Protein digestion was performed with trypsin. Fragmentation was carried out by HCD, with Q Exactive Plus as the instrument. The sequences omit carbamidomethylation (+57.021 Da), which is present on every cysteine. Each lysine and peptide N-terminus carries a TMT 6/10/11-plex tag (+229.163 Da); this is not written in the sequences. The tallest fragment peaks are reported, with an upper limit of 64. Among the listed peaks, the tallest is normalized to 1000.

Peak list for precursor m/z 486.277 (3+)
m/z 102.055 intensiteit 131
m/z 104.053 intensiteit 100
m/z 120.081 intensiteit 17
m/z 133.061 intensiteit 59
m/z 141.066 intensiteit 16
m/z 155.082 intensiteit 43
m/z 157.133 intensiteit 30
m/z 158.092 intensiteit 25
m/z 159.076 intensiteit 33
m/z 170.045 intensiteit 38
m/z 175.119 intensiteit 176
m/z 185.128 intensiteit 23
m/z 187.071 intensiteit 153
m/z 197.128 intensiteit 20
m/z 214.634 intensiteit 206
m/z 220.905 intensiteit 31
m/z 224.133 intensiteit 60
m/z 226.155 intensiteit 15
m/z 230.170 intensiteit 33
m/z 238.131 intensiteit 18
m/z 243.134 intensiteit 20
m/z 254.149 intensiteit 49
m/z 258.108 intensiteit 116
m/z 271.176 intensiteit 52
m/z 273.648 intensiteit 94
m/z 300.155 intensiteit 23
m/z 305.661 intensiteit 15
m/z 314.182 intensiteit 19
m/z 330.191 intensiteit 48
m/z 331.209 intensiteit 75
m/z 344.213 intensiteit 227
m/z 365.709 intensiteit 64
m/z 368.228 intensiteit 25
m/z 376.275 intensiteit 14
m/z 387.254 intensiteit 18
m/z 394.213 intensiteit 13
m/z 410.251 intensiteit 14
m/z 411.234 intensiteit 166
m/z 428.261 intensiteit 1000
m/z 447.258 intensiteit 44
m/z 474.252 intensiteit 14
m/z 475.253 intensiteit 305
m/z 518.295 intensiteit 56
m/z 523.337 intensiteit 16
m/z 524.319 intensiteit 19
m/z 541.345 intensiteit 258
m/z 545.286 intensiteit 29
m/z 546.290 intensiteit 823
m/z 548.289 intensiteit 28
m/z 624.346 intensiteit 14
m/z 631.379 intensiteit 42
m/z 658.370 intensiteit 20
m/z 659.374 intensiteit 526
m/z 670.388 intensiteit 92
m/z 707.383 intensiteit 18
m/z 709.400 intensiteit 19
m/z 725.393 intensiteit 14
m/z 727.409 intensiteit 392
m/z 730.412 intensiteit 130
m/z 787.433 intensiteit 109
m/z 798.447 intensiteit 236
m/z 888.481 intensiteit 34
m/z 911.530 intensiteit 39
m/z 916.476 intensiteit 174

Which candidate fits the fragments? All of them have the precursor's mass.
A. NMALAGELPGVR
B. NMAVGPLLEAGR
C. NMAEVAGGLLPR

Answer: A

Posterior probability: 99%
Peak assignments: y4 428.261, b3 546.290, b4 659.374, y7 727.409, b2 475.253, y5 541.345, y8 798.447, b1 344.213, y4 2+ 214.634, y1 175.119, b7 916.476, y4-NH3 411.234, GE internal 187.071, imm(E) 102.055, b5 730.412, AGE internal 258.108, b6 787.433, imm(M) 104.053, y6 670.388, y3 331.209, a3 518.295, y5 2+ 271.176, PGV internal 254.149, a2 447.258, PG internal 155.082, a4 631.379, y9 911.530, a7 888.481, whole tag 230.170, GE-CO internal 159.076, AL-CO internal 157.133, y1-NH3 158.092, AL internal 185.128, GEL internal 300.155, EL internal 243.134, y7-H2O 709.400, y3-NH3 314.182, y5-NH3 524.319, y4-H2O 410.251